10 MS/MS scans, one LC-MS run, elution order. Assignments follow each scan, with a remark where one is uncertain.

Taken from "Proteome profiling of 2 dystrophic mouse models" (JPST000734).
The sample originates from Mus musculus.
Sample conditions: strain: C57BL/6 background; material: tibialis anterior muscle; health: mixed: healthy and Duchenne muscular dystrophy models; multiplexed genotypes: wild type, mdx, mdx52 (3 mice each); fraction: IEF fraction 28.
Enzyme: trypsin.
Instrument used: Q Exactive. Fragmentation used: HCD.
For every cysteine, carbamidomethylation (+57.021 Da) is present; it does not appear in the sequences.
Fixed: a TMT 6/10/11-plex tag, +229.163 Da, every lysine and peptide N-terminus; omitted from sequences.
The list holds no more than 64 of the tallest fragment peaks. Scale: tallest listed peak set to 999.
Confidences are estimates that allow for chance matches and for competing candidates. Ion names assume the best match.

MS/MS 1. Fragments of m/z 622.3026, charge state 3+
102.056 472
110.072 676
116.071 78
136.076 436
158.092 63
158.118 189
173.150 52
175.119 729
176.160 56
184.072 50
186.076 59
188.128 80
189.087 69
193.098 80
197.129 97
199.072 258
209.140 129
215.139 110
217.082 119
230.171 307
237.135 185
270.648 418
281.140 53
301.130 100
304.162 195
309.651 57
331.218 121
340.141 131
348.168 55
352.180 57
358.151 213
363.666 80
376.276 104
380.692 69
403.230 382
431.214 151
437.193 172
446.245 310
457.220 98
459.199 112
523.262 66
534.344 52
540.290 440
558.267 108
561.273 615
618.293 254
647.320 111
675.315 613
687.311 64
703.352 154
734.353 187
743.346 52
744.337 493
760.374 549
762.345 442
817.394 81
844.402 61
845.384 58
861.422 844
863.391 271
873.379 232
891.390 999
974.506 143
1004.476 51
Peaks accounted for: y1 +R 175.119, y2 +E 304.162, y3 +V 403.230, y4 +H 540.290, y4(2+) 270.648, y5 +Y 703.352, y5(2+) 352.180, y6 +G 760.374, y6(2+) 380.692, y7 +T 861.422, y7(2+) 431.214, y8 +I 974.506, b1 +T 331.218, b2 +D 446.245, b3 +D 561.273, b4 +G 618.293, b5 +G 675.315, b6 +S 762.345, b7 +E 891.390, b8 +I 1004.476, y1-17 158.092, y4-17 523.262, y6-17 743.346, y7-17 844.402, b6-18 744.337, b7-18 873.379, a5 647.320, a6 734.353, a7 863.391, internal SE-28 189.087, internal IT-18 197.129, internal SE-18 199.072, internal HV-28 209.140, internal IT 215.139, internal SE 217.082, internal HV 237.135, internal YH 301.130, internal GYH 358.151, internal GYHV 457.220, internal TGYH 459.199, immonium E 102.056, immonium H 110.072, immonium Y 136.076, tag ion 230.171
Ranked matches: {"TDDGGSEITGYHVER": "99%"}
Mass error: +3.1 ppm
Observed mass: 1863.886 Da
Order taken from the database: none

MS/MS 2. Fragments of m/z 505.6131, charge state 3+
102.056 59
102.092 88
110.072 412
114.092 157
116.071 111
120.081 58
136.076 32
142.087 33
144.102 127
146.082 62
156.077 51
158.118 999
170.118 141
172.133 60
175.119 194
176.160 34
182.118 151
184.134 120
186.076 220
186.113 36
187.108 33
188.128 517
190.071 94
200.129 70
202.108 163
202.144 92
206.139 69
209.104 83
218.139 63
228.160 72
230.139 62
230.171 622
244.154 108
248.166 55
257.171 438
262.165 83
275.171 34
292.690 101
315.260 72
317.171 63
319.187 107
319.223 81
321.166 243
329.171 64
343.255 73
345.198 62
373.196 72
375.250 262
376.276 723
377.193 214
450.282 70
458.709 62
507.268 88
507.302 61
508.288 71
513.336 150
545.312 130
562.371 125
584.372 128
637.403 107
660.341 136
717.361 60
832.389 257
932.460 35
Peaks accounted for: y1 +K 376.276, y2 +H 513.336, y2(2+) 257.171, y3 +A 584.372, y3(2+) 292.690, b1 +L 343.255, b3 +SD 545.312, b4 +D 660.341, b5 +G 717.361, b6 +N(deam) 832.389, a1 315.260, immonium H 110.072, tag ion 230.171
Ranked matches: {"LSDDGN(deam)VAHK": "99%"}
Mass error: +2.1 ppm
Observed mass: 1513.817 Da
Order taken from the database: S2-D3

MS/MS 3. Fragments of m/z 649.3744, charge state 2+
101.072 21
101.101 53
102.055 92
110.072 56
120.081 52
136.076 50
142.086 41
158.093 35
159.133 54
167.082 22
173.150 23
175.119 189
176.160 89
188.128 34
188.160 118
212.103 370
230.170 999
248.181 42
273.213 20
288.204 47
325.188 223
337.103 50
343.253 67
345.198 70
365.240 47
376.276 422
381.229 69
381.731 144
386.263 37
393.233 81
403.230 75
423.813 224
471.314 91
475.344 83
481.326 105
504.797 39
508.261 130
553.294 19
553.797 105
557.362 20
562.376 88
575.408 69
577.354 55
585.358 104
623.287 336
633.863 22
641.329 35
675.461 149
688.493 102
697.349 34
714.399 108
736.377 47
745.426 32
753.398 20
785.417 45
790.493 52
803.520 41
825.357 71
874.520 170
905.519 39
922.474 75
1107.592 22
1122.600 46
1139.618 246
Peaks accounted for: y1 +K 376.276, y2 +V 475.344, y3 +S 562.376, y4 +L 675.461, b3 +ETM(diox) 623.287, b4 +L 736.377, b6 +SV 922.474, immonium E 102.055, tag ion 230.170
Ranked matches: {"ETM(diox)LSVK": "85%"}
Mass error: -1.7 ppm
Observed mass: 1296.734 Da
Order taken from the database: E1-M3

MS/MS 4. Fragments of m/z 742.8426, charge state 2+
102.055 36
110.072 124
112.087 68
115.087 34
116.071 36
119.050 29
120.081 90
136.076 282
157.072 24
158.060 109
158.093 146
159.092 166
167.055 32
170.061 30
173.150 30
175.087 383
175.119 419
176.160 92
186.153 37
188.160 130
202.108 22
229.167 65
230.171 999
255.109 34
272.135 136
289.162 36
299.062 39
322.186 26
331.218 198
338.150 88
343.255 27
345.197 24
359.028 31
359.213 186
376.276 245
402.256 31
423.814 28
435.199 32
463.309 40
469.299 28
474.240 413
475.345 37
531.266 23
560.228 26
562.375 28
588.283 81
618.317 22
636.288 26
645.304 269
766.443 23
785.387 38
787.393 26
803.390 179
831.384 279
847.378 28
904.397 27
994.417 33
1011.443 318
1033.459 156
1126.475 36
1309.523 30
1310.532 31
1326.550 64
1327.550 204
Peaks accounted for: y1 +R 175.119, y2 +N 289.162, y8 1011.443, y9 +D 1126.475, b1 +E 359.213, b2 +D 474.240, b3 +G 531.266, b4 +G 588.283, b5 +G 645.304, b6 +W 831.384, b7 +W(ox) 1033.459, y1-17 158.093, y2-17 272.135, y3-17 435.199, y4-18 636.288, y8-17 994.417, a1 331.218, a6 803.390, immonium E 102.055, immonium R-17 112.087, immonium Y 136.076, immonium W 159.092, tag ion 230.171
Ranked matches: {"EDGGGWW(ox)YNR": "65%", "EDGGGW(ox)WYNR": "10%"}
Same sequence; the site is what is uncertain.
Observed mass: 1483.671 Da

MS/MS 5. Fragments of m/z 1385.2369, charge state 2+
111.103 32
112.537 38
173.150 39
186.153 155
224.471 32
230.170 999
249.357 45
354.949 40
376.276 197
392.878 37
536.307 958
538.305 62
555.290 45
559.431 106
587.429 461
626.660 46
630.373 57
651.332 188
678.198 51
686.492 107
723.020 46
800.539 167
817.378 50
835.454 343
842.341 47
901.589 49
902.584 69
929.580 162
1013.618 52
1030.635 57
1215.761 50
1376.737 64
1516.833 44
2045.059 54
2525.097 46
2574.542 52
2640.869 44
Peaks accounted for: y1 +K 376.276, y2 +C 536.307, y3 +D 651.332, y5 +LA 835.454, b1 +K 587.429, b2 +V 686.492, b3 +N 800.539, b4 +E 929.580, b5 +T 1030.635, a1 559.431, a4 901.589, tag ion 230.170
Ranked matches: {"KVNETVESGSDTLDLADCK via the M+1 peak": "99%"}
Observed mass: 2768.459 Da (M+1 peak)
Order taken from the database: V6-D14, L15-A16

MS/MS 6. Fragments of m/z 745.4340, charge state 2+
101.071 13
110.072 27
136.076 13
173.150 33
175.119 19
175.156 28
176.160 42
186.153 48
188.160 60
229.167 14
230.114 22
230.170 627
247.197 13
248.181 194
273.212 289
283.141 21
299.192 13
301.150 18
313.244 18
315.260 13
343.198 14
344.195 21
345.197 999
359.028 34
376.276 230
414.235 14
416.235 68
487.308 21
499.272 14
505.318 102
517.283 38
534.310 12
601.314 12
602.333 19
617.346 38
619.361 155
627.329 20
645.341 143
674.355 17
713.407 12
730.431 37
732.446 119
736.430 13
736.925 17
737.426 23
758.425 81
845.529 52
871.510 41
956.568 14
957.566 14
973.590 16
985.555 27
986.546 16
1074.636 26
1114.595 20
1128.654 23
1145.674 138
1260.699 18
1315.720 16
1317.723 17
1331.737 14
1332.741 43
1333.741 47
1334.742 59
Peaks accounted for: y1 +K 376.276, y2 +E 505.318, y3 +N 619.361, y4 +L 732.446, y5 +I 845.529, y6 +Q 973.590, y7 +T 1074.636, y8 +A 1145.674, b1 +N(deam) 345.197, b2 +A 416.235, b3 +T 517.283, b4 +Q 645.341, b5 +I 758.425, b6 +L 871.510, b7 +N 985.555, b8 +E 1114.595, y2-18 487.308, y3-17 602.333, y6-17 956.568, y8-17 1128.654, b3-18 499.272, b4-18 627.329, a4 617.346, a5 730.431, precursor-18(2+) 736.430, precursor-17(2+) 736.925, internal TQ 230.114, internal ATQ-18 283.141, internal ATQ 301.150, internal TQI 343.198, internal ATQI 414.235, immonium Q 101.071, tag ion 230.170, precursor-17(2+)+i 737.426, y6-17+i 957.566
Ranked matches: {"N(deam)ATQILNEK": "99%"}
Mass error: -1.3 ppm
Observed mass: 1488.853 Da
Order taken from the database: none

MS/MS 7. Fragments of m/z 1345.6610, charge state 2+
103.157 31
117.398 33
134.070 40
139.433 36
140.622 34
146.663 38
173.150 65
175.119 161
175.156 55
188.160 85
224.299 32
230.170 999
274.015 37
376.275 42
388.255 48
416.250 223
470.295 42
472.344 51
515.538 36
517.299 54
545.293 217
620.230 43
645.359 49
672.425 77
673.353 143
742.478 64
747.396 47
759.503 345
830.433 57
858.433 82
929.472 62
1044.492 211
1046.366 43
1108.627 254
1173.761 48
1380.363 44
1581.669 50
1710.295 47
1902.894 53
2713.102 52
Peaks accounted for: y1 +R 175.119, y4 +NIK 759.503, y7 +SFD 1108.627, b1 +W 416.250, b2 +E 545.293, b3 +Q 673.353, b5 +GQ 858.433, b6 +A 929.472, b7 +D 1044.492, b12 1581.669, y4-17 742.478, a1 388.255, a2 517.299, a3 645.359, a5 830.433, tag ion 230.170
Ranked matches: {"WEQGQADYMGADSFDNIKR via the M+1 peak": "99%"}
Observed mass: 2689.307 Da (M+1 peak)
Order taken from the database: G4-Q5, Y8-D12, S13-D15, N16-K18

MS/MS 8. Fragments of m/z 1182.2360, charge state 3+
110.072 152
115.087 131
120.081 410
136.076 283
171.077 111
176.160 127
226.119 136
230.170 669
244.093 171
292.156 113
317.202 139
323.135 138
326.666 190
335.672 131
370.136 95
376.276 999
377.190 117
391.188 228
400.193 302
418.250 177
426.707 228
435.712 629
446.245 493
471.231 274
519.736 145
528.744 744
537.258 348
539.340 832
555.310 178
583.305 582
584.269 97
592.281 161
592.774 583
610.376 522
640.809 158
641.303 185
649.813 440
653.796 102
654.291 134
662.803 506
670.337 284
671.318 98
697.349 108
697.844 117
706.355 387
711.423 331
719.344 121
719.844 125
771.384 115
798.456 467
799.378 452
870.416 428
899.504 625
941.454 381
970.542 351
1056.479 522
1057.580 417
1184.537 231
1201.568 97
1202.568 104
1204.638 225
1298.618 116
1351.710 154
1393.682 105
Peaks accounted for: y1 +K 376.276, y2 +Y 539.340, y3 +A 610.376, y4 +T 711.423, y5 +S 798.456, y6 +T 899.504, y7 +A 970.542, y8 +S 1057.580, y9 +F 1204.638, y10 +F 1351.710, b1 +S 317.202, b2 +E 446.245, b3 +H 583.305, b3(2+) 292.156, b4 +S 670.337, b4(2+) 335.672, b5 +E 799.378, b5(2+) 400.193, b6 +A 870.416, b6(2+) 435.712, b7 +A 941.454, b7(2+) 471.231, b8 +D 1056.479, b8(2+) 528.744, b10(2+) +Q(deam)R 671.318, b4-18(2+) 326.666, b5-18(2+) 391.188, b6-18(2+) 426.707, b8-18(2+) 519.736, b10-17(2+) 662.803, b11-17(2+) 719.344, a2 418.250, a3 555.310, a5 771.384, immonium H 110.072, immonium F 120.081, immonium Y 136.076, tag ion 230.170, b11-17(2+)+i 719.844
Ranked matches: {"SEHSEAADQ(deam)RLSTYSDGGAFFSATSTAYK via the M+1 peak": "75%", "SEHSEAADQRLSTYSDGGAFFSATSTAYK via the M+2 peak": "10%"}
Either deamidation, or the instrument picked a heavier isotope.
Observed mass: 3543.686 Da (M+1 peak)

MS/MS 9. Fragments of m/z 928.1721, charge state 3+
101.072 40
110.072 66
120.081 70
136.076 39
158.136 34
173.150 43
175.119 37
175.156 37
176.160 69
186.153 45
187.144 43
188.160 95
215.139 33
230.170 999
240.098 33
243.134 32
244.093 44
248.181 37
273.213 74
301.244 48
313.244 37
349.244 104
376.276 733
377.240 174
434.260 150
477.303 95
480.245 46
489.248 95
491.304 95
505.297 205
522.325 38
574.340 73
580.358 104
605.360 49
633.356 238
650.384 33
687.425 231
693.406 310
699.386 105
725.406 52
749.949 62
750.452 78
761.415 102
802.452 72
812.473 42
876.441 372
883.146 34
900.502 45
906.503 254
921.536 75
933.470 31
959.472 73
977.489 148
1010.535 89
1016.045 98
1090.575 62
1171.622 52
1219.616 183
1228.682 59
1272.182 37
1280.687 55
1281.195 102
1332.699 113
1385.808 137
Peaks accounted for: y1 +K 376.276, y2 +D 491.304, y8(2+) 725.406, b1 +F 377.240, b2 +G 434.260, b3 +A 505.297, b4 +Q 633.356, b5 +Q 761.415, b6 +D 876.441, b7 +T 977.489, b8 +I 1090.575, b9 +E 1219.616, b10 +I 1332.699, b14(2+) 1016.045, y3-64 574.340, y4-64 687.425, y5-64 802.452, y8-64 1385.808, y8-64(2+) 693.406, b7-18 959.472, a1 349.244, a3 477.303, a4 605.360, precursor-64(3+) 906.503, internal TI-28 187.144, internal TI 215.139, internal IE 243.134, internal QD 244.093, internal PEKD 699.386, internal PEKDL 812.473, immonium Q 101.072, immonium F 120.081, tag ion 230.170
Ranked matches: {"FGAQQDTIEIPEKDLM(ox)DK via the M+1 peak": "98%"}
Observed mass: 2781.494 Da (M+1 peak)
Order taken from the database: P11-D14, L15-M16

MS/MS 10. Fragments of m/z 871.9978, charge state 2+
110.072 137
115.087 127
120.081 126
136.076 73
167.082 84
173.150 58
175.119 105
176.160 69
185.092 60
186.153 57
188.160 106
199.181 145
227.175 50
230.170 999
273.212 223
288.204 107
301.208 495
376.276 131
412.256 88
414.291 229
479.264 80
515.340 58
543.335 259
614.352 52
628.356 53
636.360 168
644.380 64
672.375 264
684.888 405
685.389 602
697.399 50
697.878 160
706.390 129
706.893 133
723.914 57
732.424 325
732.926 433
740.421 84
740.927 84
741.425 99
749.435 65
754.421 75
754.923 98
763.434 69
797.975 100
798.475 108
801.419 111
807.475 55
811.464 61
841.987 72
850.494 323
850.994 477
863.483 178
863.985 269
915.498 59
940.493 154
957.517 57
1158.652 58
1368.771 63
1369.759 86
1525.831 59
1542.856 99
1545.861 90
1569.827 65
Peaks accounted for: b1 +A 301.208, b2 +L 414.291, b3 +E 543.335, b4 +E 672.375, b5 +E 801.419, b6 +R 957.517, b6(2+) 479.264, b6-17 940.493, a1 273.212, a3 515.340, a4 644.380, tag ion 230.170
Ranked matches: {"ALEEERPSLRIIS via the M+1 peak": "90%"}
Observed mass: 1741.981 Da (M+1 peak)
Order taken from the database: P7-S13